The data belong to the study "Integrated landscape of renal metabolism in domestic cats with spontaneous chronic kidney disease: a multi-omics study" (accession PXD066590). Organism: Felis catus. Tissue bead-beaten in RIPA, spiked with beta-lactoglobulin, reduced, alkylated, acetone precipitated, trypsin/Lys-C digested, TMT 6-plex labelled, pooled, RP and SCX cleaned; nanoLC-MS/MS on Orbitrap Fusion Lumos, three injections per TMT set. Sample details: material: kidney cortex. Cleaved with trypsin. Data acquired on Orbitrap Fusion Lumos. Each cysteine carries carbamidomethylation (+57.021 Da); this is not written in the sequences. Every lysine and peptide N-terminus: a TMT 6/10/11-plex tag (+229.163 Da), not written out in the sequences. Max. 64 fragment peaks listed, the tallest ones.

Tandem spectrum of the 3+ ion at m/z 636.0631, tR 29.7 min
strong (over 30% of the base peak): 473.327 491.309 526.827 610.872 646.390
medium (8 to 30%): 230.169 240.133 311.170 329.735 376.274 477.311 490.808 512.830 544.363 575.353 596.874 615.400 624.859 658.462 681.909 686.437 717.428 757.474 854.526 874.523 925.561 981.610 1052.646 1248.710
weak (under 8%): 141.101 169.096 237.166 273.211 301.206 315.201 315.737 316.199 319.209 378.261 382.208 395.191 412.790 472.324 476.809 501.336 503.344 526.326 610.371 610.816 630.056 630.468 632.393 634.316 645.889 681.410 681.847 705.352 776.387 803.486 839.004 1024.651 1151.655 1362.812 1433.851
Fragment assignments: y1+ +K at 376.274, y2+ +P at 473.327, y2++ at 237.166, y3+ +A at 544.363, y4+ +A at 615.400, y5+ +A at 686.437, y6+ +A at 757.474, y7+ +P at 854.526, y8+ +A at 925.561, y10+ +PE at 1151.655, y11+ +P at 1248.710, y11++ at 624.859, y12++ +K at 803.486, b1+ +A at 301.206, b2+ +K at 658.462, b2++ at 329.735, b3++ +P at 378.261, b5+ +PE at 981.610, b5++ at 491.309, b6+ +A at 1052.646, b6++ at 526.827, b7++ +P at 575.353, b8++ +A at 610.872, b9++ +A at 646.390, b10+ +A at 1362.812, b10++ at 681.909, b11+ +A at 1433.851, b11++ at 717.428, a1+ at 273.211, a2+ at 630.468, a6+ at 1024.651, parent-H2O+++ at 630.056, int. AP-CO at 141.101, int. AP at 169.096, int. APA at 240.133, int. APAA at 311.170, int. PAAAA at 382.208, int. PPEA at 395.191, int. KPPE at 681.410, tag ion at 230.169
Rank 1: AKPPEAPAAAAPK
Est. probability: 0.99
Molecular formula: C79[13C]12H151N18[15N]3O22; Share of listed intensity explained: 84%; Bonds covered: 11 of 12; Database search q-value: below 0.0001; Order not shown by the fragments: P4-E5